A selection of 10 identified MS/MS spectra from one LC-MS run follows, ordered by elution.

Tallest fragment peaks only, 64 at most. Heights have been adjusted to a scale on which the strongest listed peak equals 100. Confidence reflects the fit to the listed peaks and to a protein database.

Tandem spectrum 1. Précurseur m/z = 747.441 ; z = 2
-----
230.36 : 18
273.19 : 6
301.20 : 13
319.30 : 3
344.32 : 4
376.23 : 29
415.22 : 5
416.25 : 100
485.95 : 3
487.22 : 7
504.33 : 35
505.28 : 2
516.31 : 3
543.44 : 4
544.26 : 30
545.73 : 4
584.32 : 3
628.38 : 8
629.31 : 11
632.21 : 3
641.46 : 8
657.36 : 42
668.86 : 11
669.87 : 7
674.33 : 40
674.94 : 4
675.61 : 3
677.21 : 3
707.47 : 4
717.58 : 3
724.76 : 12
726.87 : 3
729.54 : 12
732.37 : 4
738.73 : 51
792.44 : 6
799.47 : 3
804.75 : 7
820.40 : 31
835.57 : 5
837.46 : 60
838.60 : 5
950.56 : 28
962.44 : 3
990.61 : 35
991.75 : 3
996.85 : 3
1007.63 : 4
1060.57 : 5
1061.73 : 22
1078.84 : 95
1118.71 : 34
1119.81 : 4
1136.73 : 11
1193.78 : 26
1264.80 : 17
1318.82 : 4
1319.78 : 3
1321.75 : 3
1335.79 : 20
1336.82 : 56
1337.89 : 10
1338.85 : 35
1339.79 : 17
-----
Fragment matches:
| m/z | ion |
|---|---|
| 416.25 | b2 |
| 1078.84 | y6 |
| 837.46 | y4 |
| 738.73 | parent-H2O 2+ |
| 657.36 | b4 |
| 674.33 | y3 |
| 504.33 | y2 |
| 990.61 | b6 |
| 1118.71 | b7 |
| 820.40 | b5 |
| 544.26 | b3 |
| 376.23 | y1 |
| 950.56 | y5 |
| 1193.78 | y7 |
| 301.20 | b1 |
| 629.31 | a4 |
| 792.44 | a5 |
| 273.19 | a1 |
| 838.60 | y4 M+1 |
| 1119.81 | b7 M+1 |
| 516.31 | a3 |
| 991.75 | b6 M+1 |
| 962.44 | a6 |
| 505.28 | y2 M+1 |
Assignment: (tmt)-ADQLYK(ac)QK(tmt) (very high, 99%)
Measured neutral mass: 1492.867 Da

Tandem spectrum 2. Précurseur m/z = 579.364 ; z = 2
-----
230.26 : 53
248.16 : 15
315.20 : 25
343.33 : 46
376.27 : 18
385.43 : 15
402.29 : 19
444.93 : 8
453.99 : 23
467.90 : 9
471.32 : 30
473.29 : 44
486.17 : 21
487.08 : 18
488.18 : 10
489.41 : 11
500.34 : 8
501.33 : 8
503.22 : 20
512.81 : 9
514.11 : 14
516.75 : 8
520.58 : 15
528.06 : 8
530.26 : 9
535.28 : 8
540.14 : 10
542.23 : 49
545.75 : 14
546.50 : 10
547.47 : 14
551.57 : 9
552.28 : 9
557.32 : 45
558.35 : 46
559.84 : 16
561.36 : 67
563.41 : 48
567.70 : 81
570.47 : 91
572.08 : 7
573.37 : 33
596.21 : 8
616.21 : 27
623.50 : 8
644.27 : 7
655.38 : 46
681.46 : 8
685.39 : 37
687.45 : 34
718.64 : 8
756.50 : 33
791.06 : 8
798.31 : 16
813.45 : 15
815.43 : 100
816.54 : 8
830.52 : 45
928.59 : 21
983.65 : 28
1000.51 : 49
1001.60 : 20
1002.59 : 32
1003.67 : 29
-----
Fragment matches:
| m/z | ion |
|---|---|
| 815.43 | y7 |
| 570.47 | parent-H2O 2+ |
| 542.23 | b3 |
| 343.33 | b1 |
| 655.38 | b4 |
| 687.45 | y6 |
| 756.50 | b5 |
| 471.32 | b2 |
| 983.65 | b7 |
| 315.20 | a1 |
| 503.22 | y4 |
| 402.29 | y3 |
| 813.45 | b6 |
| 816.54 | y7 M+1 |
Assignment: (tmt)-IQAITGK(ac)R (very high, 99%)
Taxon: Homo sapiens
Measured neutral mass: 1156.713 Da

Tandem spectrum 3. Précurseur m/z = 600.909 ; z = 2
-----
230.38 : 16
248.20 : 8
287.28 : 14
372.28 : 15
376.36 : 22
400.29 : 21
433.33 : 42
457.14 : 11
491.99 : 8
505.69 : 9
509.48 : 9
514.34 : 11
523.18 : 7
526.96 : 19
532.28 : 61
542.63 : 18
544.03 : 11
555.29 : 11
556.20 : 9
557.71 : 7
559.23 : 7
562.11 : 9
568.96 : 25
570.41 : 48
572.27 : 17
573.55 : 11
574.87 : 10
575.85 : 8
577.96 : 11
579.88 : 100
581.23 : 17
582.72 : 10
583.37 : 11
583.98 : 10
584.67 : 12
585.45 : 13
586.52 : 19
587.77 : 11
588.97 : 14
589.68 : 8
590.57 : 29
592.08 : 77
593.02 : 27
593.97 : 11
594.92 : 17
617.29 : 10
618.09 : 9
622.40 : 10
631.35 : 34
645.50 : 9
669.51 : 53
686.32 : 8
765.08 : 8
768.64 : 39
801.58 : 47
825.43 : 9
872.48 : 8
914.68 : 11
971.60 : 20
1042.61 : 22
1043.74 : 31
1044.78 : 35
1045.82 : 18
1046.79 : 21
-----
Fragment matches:
| m/z | ion |
|---|---|
| 592.08 | parent-H2O 2+ |
| 532.28 | y3 |
| 669.51 | b4 |
| 570.41 | b3 |
| 801.58 | y5 |
| 433.33 | y2 |
| 768.64 | b5 |
| 631.35 | y4 |
| 376.36 | y1 |
| 400.29 | b2 |
| 372.28 | a2 |
| 287.28 | b1 |
| 514.34 | y3-H2O |
| 914.68 | y6 |
| 825.43 | b6 |
Assignment: (tmt)-GIK(ac)VVGK(tmt) (very high, 99%)
Taxon: Homo sapiens
Measured neutral mass: 1199.803 Da

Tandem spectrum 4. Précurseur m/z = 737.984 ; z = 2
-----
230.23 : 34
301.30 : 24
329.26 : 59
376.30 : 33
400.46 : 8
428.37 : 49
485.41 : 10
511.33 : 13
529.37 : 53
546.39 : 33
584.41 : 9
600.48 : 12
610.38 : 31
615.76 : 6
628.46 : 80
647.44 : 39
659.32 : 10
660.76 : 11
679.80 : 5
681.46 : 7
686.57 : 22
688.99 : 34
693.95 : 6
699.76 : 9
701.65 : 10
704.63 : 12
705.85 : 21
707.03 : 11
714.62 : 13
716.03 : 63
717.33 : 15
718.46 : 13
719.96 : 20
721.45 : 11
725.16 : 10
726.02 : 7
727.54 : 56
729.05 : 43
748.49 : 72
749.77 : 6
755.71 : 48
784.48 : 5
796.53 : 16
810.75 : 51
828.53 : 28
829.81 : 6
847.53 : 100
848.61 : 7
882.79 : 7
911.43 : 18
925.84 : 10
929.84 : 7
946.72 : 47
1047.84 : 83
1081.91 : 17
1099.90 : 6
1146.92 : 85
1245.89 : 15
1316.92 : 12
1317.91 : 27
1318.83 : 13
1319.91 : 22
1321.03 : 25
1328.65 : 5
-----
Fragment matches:
| m/z | ion |
|---|---|
| 847.53 | y5 |
| 1146.92 | y8 |
| 1047.84 | y7 |
| 628.46 | b4 |
| 748.49 | y4 |
| 329.26 | b1 |
| 727.54 | b5 |
| 529.37 | b3 |
| 428.37 | b2 |
| 946.72 | y6 |
| 729.05 | parent-H2O 2+ |
| 647.44 | y3 |
| 546.39 | y2 |
| 376.30 | y1 |
| 610.38 | b4-H2O |
| 828.53 | b6 |
| 301.30 | a1 |
| 511.33 | b3-H2O |
| 600.48 | a4 |
| 400.46 | a2 |
| 848.61 | y5 M+1 |
| 1099.90 | b8 |
Assignment: (tmt)-VVTVVTTK(ac)K(tmt) (very high, 99%)
Taxon: Homo sapiens
Measured neutral mass: 1473.953 Da

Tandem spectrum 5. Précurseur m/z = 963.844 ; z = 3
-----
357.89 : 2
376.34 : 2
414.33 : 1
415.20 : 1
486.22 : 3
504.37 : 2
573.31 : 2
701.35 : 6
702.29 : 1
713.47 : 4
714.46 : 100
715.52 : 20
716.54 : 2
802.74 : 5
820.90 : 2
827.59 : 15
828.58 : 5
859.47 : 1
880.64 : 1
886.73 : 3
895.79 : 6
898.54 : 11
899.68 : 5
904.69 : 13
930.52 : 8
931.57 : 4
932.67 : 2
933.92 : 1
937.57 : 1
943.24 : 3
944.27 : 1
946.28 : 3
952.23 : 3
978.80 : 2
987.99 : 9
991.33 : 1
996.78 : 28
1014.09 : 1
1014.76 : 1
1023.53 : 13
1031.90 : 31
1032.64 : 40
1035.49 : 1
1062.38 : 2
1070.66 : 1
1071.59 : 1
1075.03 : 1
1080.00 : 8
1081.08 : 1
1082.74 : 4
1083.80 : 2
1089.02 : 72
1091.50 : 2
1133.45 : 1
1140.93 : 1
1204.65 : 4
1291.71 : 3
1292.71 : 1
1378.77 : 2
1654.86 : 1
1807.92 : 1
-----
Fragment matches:
| m/z | ion |
|---|---|
| 714.46 | y4 |
| 1089.02 | b19 2+ |
| 1031.90 | b18 2+ |
| 996.78 | b17 2+ |
| 715.52 | y4 M+1 |
| 827.59 | y5 |
| 904.69 | b15 2+ |
| 898.54 | y6 |
| 930.52 | b7 |
| 701.35 | b5 |
| 899.68 | y6 M+1 |
| 828.58 | y5 M+1 |
| 1204.65 | b9 |
| 931.57 | b7 M+1 |
| 1082.74 | y8 |
| 486.22 | b3 |
| 1291.71 | b10 |
| 504.37 | y2 |
| 1378.77 | b11 |
| 1083.80 | y8 M+1 |
| 1292.71 | b10 M+1 |
| 702.29 | b5 M+1 |
Assignment: (tmt)-GQASQTQC(cam)NSSSDGK(ac)LAAIPLQK(tmt) (very high, 99%)
Taxon: Homo sapiens
Measured neutral mass: 2888.510 Da

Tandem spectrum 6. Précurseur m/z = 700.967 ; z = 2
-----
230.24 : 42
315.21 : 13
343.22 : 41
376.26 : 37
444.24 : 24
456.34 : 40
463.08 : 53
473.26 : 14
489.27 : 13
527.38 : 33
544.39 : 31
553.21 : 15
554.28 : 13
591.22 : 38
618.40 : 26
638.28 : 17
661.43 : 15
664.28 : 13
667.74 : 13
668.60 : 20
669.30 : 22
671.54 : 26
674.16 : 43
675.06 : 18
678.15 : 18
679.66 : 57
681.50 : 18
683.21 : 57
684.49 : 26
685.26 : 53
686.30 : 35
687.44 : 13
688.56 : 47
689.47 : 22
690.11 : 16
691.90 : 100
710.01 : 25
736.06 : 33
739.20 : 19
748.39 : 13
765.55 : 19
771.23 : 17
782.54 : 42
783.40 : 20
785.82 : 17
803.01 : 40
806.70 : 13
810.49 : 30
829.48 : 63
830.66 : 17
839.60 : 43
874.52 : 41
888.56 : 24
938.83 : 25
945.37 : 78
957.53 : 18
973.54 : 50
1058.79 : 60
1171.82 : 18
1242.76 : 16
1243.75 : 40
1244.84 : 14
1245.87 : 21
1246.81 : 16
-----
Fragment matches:
| m/z | ion |
|---|---|
| 691.90 | parent-H2O 2+ |
| 945.37 | y6 |
| 1058.79 | y7 |
| 343.22 | b1 |
| 874.52 | y5 |
| 456.34 | b2 |
| 591.22 | y3 |
| 376.26 | y1 |
| 527.38 | b3 |
| 810.49 | b5 |
| 473.26 | y6 2+ |
| 315.21 | a1 |
Assignment: (tmt)-IIAK(ac)LQSK(tmt) (high, 95%)
Taxon: Homo sapiens
Measured neutral mass: 1399.919 Da

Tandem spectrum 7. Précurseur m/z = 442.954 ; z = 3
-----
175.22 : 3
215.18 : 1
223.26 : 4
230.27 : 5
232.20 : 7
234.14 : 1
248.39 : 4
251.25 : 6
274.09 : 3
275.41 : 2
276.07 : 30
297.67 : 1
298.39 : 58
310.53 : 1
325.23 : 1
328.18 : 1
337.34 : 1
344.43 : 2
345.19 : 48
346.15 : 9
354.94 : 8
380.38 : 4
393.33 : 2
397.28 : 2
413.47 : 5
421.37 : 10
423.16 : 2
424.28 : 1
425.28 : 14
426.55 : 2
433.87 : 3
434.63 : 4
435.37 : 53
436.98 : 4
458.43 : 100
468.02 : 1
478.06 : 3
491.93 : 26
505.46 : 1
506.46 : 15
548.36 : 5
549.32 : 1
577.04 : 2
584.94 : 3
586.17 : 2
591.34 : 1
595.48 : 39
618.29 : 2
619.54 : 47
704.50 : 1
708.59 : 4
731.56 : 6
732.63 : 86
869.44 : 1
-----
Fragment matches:
| m/z | ion |
|---|---|
| 458.43 | y4 |
| 732.63 | b4 |
| 298.39 | y5 2+ |
| 435.37 | b5 2+ |
| 345.19 | y3 |
| 619.54 | b3 |
| 595.48 | y5 |
| 491.93 | b6 2+ |
| 506.46 | b2 |
| 354.94 | y6 2+ |
| 232.20 | y2 |
| 708.59 | y6 |
| 175.22 | y1 |
| 577.04 | b8 2+ |
Assignment: (tmt)-YLLLHLLGR (very high, 99%)
Measured neutral mass: 1325.840 Da

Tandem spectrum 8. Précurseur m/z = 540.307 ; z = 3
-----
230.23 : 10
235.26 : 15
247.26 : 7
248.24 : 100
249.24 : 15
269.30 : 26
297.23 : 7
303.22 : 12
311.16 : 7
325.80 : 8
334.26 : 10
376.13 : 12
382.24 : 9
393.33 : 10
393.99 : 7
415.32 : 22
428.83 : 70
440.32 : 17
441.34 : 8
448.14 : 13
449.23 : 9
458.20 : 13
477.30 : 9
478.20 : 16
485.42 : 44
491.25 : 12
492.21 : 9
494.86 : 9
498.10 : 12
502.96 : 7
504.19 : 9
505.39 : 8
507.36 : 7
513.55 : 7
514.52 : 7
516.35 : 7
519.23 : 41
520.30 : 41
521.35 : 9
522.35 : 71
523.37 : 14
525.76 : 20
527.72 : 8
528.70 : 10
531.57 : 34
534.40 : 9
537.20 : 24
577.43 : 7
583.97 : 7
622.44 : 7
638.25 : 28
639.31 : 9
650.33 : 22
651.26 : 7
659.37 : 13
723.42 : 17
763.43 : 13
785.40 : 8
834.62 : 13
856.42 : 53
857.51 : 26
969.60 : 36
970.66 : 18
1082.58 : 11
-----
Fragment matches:
| m/z | ion |
|---|---|
| 428.83 | b5 2+ |
| 856.42 | b5 |
| 485.42 | b6 2+ |
| 519.23 | y4-H2O |
| 969.60 | b6 |
| 638.25 | b3 |
| 269.30 | y4 2+ |
| 857.51 | b5 M+1 |
| 537.20 | y4 |
| 650.33 | y5 |
| 970.66 | b6 M+1 |
| 440.32 | y3 |
| 659.37 | b9 2+ |
| 834.62 | y7 |
| 763.43 | y6 |
| 303.22 | y2 |
| 491.25 | b2 or y8 2+ |
| 1082.58 | b7 |
| 534.40 | parent-H2O 3+ |
| 382.24 | y6 2+ |
| 639.31 | b3 M+1 |
| 785.40 | b4 |
| 325.80 | y5 2+ |
| 651.26 | y5 M+1 |
Assignment: (tmt)-FNFFALLPHQR (very high, 99%)
Taxon: Homo sapiens
Measured neutral mass: 1617.899 Da

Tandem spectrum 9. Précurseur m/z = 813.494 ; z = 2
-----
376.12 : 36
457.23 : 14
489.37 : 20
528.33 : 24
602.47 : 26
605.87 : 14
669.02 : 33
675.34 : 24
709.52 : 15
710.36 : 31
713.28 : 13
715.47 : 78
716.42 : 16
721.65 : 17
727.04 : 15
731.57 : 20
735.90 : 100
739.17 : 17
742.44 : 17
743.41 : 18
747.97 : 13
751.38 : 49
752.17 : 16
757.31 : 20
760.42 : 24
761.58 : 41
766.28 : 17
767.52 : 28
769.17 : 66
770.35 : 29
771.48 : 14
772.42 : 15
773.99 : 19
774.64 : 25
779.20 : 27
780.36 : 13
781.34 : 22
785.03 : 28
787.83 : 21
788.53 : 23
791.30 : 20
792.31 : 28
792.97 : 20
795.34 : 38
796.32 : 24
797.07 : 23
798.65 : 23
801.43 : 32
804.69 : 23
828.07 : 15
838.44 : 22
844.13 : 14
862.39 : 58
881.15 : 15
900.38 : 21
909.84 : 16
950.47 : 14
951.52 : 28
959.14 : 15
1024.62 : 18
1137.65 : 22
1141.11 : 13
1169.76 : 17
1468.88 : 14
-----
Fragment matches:
| m/z | ion |
|---|---|
| 376.12 | y1 |
| 951.52 | y5 |
| 602.47 | y3 |
| 528.33 | b3 |
| 675.34 | b4 |
| 804.69 | parent-H2O 2+ |
| 788.53 | y4 |
| 838.44 | b5 |
| 1137.65 | b7 |
| 489.37 | y2 |
| 1024.62 | b6 |
| 1169.76 | y7 |
| 457.23 | b2 |
Assignment: (tmt)-NLAFYWILK(tmt) (high, 90%)
Taxon: Homo sapiens
Measured neutral mass: 1624.973 Da

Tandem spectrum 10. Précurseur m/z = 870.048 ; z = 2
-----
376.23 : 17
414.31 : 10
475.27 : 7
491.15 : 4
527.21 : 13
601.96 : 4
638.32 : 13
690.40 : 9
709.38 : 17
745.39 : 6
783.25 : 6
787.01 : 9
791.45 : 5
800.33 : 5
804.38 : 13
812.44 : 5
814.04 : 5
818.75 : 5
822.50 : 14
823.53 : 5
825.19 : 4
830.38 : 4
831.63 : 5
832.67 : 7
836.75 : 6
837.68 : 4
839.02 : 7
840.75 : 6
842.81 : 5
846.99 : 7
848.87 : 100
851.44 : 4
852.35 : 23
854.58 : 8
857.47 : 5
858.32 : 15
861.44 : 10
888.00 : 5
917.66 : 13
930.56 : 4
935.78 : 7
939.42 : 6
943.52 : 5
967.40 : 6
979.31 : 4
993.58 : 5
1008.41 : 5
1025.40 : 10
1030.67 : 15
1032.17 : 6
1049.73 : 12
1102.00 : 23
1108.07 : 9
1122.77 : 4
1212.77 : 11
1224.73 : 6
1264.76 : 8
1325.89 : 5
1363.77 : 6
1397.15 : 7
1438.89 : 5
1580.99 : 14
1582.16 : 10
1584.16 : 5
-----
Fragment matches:
| m/z | ion |
|---|---|
| 376.23 | y1 |
| 709.38 | y4 |
| 1030.67 | b7 |
| 822.50 | y5 |
| 527.21 | b3 |
| 804.38 | b5 |
| 638.32 | y3 |
| 917.66 | b6 |
| 1049.73 | y7 |
| 1212.77 | y8 |
| 414.31 | b2 |
| 690.40 | b4 |
| 1264.76 | b9 |
| 935.78 | y6 |
| 475.27 | y2 |
| 1363.77 | b10 |
| 1325.89 | y9 |
| 823.53 | y5 M+1 |
Assignment: (tmt)-LALYNLLAYVK(tmt) (very high, 99%)
Taxon: Homo sapiens
Measured neutral mass: 1738.081 Da

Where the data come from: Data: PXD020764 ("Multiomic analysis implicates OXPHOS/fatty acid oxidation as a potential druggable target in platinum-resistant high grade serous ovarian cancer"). Species of origin: Homo sapiens. Conditions of this sample: material: cells; health: high grade serous ovarian cancer; extract: acetyl-lysine peptide enrichment (acetylome); multiplexed conditions: cell line pairs (platinum-sensitive and resistant), carboplatin 8 h, 24 h or vehicle, plus bridge channel. Protein digestion was performed with trypsin. Run on Orbitrap Fusion, fragmented with CID. Fragment masses are of low resolution, good to about 0.5 m/z.